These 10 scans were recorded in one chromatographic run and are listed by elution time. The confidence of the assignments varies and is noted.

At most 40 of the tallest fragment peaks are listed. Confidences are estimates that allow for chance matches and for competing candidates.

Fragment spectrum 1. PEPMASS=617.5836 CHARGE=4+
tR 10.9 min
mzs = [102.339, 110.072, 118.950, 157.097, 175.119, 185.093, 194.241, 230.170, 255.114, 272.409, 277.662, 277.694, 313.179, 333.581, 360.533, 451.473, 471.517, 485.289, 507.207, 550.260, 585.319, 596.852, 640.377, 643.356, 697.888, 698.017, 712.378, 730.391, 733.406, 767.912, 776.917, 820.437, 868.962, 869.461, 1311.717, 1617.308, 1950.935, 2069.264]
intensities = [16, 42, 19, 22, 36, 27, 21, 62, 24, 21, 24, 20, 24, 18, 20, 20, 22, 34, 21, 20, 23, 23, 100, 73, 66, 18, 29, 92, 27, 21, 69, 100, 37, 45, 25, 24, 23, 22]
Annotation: {"110.072": "imm H", "157.097": "internal SP-CO", "185.093": "internal SP", "230.170": "cleaved tag", "485.289": "b3", "596.852": "y8++", "640.377": "y9++", "643.356": "b5", "697.888": "y10++", "712.378": "b6-H2O", "730.391": "b6", "733.406": "y11++", "767.912": "y12-H2O++", "776.917": "y12++", "820.437": "y13++", "868.962": "y14++", "869.461": "y14++ isotope"}
Putative peptide: (+229.16)-SPASASPSSADSGQQRPHIK(+229.16) via the M+1 peak (probable, 90%)

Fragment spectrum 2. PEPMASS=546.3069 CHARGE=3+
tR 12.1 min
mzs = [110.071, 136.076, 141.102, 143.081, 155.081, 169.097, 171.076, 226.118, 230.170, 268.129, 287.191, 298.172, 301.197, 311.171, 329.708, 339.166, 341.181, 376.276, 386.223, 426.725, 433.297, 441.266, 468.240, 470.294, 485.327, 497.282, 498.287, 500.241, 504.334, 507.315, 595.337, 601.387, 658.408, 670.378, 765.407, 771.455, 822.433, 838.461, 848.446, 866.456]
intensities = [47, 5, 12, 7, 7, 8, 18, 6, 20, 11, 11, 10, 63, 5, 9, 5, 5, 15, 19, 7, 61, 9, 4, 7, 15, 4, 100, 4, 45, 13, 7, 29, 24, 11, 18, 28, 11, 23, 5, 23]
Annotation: {"141.102": "internal PA-CO", "143.081": "internal P(+15.99)G-CO", "155.081": "internal PG", "169.097": "internal PA", "171.076": "internal P(+15.99)G", "226.118": "internal GPA", "230.170": "cleaved tag", "268.129": "internal GPP(+15.99)", "287.191": "b1", "301.197": "y4++", "329.708": "y5++", "339.166": "internal P(+15.99)GPA", "376.276": "y1", "433.297": "y2", "441.266": "b3", "470.294": "a4", "498.287": "b4", "504.334": "y3", "595.337": "b5", "601.387": "y4", "658.408": "y5", "765.407": "b7", "771.455": "y6", "838.461": "a8", "848.446": "b8-H2O", "866.456": "b8"}
Putative peptide: (+229.16)-GPGGPP(+15.99)GTP(+15.99)GPAGK(+229.16) (likely, 75%); none of these (unlikely, 25%)

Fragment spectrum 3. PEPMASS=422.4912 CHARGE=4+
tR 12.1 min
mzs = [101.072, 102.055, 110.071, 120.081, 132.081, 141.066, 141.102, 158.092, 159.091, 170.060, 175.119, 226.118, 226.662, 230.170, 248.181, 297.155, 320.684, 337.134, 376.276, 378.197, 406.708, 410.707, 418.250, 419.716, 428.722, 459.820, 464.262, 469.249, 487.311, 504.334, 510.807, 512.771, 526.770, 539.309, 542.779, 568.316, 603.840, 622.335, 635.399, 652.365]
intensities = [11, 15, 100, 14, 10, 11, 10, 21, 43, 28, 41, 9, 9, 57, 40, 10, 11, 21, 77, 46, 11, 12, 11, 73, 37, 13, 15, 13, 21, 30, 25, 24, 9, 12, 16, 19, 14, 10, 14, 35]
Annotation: {"101.072": "imm Q", "102.055": "imm E", "110.071": "imm H", "230.170": "cleaved tag", "320.684": "b4++", "376.276": "y1", "378.197": "b5++", "419.716": "b6-H2O++", "428.722": "b6++", "469.249": "b7-H2O++", "487.311": "y2-NH3", "504.334": "y2", "539.309": "b3", "542.779": "b8++"}
Putative peptide: (+229.16)-ATHTDTVEVQK(+229.16) (likely, 75%); none of these (unlikely, 25%)

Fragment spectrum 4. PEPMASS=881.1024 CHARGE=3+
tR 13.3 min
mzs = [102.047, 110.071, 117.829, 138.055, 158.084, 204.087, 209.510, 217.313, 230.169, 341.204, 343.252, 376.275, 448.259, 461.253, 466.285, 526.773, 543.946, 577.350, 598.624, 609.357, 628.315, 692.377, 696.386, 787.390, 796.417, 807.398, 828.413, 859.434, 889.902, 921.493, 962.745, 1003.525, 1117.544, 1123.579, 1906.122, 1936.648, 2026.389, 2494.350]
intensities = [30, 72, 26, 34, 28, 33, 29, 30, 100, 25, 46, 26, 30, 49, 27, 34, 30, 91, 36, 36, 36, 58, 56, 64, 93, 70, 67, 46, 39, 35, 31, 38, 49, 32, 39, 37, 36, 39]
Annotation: {"110.071": "imm H", "230.169": "cleaved tag", "343.252": "b1", "376.275": "y1", "461.253": "b6++", "526.773": "b7++", "577.350": "y4", "609.357": "b3", "692.377": "y5", "696.386": "b4", "787.390": "b12++", "807.398": "y6", "859.434": "precursor-CH4SO+++", "921.493": "b6", "1003.525": "y8-CH4SO", "1123.579": "b8"}
Putative peptide: (+229.16)-LHESPQMAAQHNM(+15.99)IDDGSGK(+229.16) via the M+1 peak (confident, 99%)

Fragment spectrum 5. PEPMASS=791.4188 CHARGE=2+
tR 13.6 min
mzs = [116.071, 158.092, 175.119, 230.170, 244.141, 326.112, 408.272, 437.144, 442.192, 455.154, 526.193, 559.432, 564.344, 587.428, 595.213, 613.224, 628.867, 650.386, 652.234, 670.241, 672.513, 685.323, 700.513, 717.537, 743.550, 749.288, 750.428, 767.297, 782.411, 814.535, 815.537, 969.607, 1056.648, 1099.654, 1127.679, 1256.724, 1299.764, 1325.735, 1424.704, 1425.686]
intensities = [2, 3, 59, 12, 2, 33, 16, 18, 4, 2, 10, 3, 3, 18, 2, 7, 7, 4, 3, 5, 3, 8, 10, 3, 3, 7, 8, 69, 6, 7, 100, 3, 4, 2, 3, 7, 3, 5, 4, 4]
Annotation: {"158.092": "y1-NH3", "175.119": "y1", "230.170": "cleaved tag", "326.112": "y2", "437.144": "y3-H2O", "442.192": "internal PGSAE", "455.154": "y3", "526.193": "y4", "559.432": "a1", "564.344": "b7++", "587.428": "b1", "595.213": "y5-H2O", "613.224": "y5", "628.867": "b8++", "652.234": "y6-H2O", "670.241": "y6", "672.513": "a2", "700.513": "b2", "749.288": "y7-H2O", "767.297": "y7", "782.411": "precursor-H2O++", "815.537": "b3", "969.607": "b5", "1056.648": "b6", "1127.679": "b7", "1256.724": "b8"}
Putative peptide: (+229.16)-K(+229.16)LDPGSAEC(+47.98)R (probable, 90%)

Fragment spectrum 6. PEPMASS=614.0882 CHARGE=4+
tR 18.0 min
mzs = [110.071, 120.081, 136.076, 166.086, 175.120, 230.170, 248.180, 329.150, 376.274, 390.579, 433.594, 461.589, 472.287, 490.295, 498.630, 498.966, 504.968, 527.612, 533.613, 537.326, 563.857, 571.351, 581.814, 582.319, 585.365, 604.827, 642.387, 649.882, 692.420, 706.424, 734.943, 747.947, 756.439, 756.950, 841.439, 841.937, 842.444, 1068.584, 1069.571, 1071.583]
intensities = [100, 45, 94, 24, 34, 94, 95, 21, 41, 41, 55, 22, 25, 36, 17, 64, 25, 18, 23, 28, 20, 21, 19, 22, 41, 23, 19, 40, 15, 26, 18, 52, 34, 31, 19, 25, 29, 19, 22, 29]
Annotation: {"110.071": "imm H", "120.081": "imm F", "175.120": "y1", "230.170": "cleaved tag", "461.589": "b9+++", "472.287": "y4", "533.613": "b11+++", "537.326": "b6++", "571.351": "y5", "642.387": "y6", "756.439": "y7", "1071.583": "y10"}
Putative peptide: (+229.16)-K(+229.16)PGQGFHGN(+0.98)SEVNAVLSPR (likely, 75%); none of these (unlikely, 25%)

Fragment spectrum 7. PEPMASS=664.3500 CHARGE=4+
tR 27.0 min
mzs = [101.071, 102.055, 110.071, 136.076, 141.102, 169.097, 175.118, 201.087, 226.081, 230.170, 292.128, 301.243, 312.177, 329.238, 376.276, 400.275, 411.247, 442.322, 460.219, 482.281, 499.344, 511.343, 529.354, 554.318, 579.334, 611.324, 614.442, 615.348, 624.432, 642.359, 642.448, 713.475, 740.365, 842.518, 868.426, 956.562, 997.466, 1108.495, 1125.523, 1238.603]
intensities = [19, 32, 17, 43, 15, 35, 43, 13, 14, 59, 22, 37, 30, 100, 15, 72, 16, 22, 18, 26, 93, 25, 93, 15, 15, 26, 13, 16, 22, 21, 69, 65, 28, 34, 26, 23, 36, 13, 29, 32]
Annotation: {"101.071": "imm Q", "102.055": "imm E", "110.071": "imm H", "136.076": "imm Y", "141.102": "internal PA-CO", "169.097": "internal PA", "175.118": "y1", "201.087": "internal AE", "230.170": "cleaved tag", "292.128": "internal YQ", "301.243": "a1", "312.177": "y2", "329.238": "b1", "411.247": "y3", "442.322": "b2", "460.219": "internal PAYQ", "482.281": "y4", "511.343": "b3-H2O", "529.354": "b3", "611.324": "y5", "624.432": "b4-H2O", "713.475": "b5", "740.365": "y6", "842.518": "b6", "868.426": "y7", "956.562": "b7", "997.466": "y8", "1108.495": "y9-NH3", "1125.523": "y9", "1238.603": "y10"}
Putative peptide: (+229.16)-VLSIAENPAYQLQEQEEAVHR via the M+1 peak (confident, 99%)

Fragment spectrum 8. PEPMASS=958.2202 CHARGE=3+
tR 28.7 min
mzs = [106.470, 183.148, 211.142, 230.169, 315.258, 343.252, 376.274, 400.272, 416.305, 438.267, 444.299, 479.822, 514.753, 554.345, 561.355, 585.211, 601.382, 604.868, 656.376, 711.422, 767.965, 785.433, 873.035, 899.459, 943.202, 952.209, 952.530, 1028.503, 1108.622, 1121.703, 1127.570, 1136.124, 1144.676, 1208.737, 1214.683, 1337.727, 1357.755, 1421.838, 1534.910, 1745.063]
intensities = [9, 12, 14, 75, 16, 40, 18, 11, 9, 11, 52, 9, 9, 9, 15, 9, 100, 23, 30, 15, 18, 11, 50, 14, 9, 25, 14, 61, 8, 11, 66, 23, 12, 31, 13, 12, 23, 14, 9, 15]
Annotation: {"183.148": "internal PI-CO", "211.142": "internal PI", "230.169": "cleaved tag", "315.258": "a1", "343.252": "b1", "376.274": "y1", "416.305": "a2", "438.267": "internal PILN", "444.299": "b2", "479.822": "y4++", "561.355": "y5++", "585.211": "internal PDEGGE", "601.382": "y3", "604.868": "y6++", "656.376": "b4", "711.422": "y8++", "767.965": "y9++", "873.035": "y11++", "899.459": "b7", "952.209": "precursor-NH3+++", "1028.503": "b8", "1108.622": "y16++", "1121.703": "y5", "1127.570": "b9", "1136.124": "b17++", "1208.737": "y6", "1214.683": "y18++", "1421.838": "y8", "1534.910": "y9", "1745.063": "y11"}
Putative peptide: (+229.16)-LTPDEGGEVPILNVSYK(+229.16)PQK(+229.16) via the M+1 peak (confident, 99%)

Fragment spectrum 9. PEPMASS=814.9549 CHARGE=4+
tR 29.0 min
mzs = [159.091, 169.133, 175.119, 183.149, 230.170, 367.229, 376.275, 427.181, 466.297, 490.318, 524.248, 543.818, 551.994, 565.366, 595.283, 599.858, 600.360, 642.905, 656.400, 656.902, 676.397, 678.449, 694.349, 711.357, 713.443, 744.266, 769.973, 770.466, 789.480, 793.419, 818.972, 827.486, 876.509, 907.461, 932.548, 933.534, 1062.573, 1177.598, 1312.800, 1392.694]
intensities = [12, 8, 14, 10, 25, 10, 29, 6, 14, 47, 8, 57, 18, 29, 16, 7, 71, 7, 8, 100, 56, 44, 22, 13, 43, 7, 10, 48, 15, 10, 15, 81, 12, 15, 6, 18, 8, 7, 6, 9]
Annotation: {"159.091": "imm W", "230.170": "cleaved tag", "376.275": "y1", "490.318": "y2", "543.818": "b6++", "600.360": "b7++", "656.902": "b8++", "676.397": "y3", "713.443": "b9++", "770.466": "b10++", "789.480": "y4", "818.972": "b11-NH3++", "827.486": "b11++", "876.509": "y5", "932.548": "b13++", "933.534": "y6", "1062.573": "y7", "1177.598": "y8", "1312.800": "b8", "1392.694": "y10"}
Putative peptide: (+229.16)-K(+229.16)AGQQDLIINNPLSQDEGSLWNK(+229.16) via the M+1 peak (confident, 99%)

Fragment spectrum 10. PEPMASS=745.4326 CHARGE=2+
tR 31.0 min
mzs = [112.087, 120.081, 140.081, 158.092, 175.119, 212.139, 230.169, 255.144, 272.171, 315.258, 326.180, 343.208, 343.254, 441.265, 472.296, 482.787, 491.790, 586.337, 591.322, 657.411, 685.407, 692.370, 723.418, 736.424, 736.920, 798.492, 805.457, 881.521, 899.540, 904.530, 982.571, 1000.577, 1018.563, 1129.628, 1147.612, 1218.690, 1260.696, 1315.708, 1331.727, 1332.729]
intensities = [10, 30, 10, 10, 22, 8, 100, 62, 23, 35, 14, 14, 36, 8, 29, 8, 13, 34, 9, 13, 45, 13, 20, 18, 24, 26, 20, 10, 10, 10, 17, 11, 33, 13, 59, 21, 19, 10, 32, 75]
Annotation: {"112.087": "imm R-NH3", "120.081": "imm F", "158.092": "y1-NH3", "175.119": "y1", "230.169": "cleaved tag", "255.144": "y2-NH3", "272.171": "y2", "315.258": "a1", "326.180": "y3-NH3", "343.208": "y3", "343.254": "b1", "472.296": "b2", "586.337": "b3", "591.322": "y5", "657.411": "a4", "685.407": "b4", "692.370": "y6", "736.424": "precursor-H2O++", "736.920": "precursor-NH3++", "798.492": "b5", "805.457": "y7", "881.521": "b6-H2O", "899.540": "b6", "904.530": "y8", "982.571": "b7-H2O", "1000.577": "b7", "1018.563": "y9", "1129.628": "b8-H2O", "1147.612": "y10", "1218.690": "b9"}
Putative peptide: (+229.16)-IENVLTTFAPR (confident, 99%)

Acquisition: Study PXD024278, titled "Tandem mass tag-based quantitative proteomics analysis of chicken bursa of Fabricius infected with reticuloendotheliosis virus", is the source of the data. The sample originates from Gallus gallus. Bursa ground in liquid nitrogen, TCA/acetone precipitation, SDS lysis, trypsin digestion, TMT labelling and pooling, high-pH reversed-phase fractionation into 6 fractions; nanoLC (EASY-nLC 1000) Q Exactive Plus DDA. Recorded for this sample: strain: specific-pathogen-free chicken; material: bursa of Fabricius; fraction: 5. The protease here was trypsin. The instrument was Q Exactive Plus, and the fragmentation method was HCD.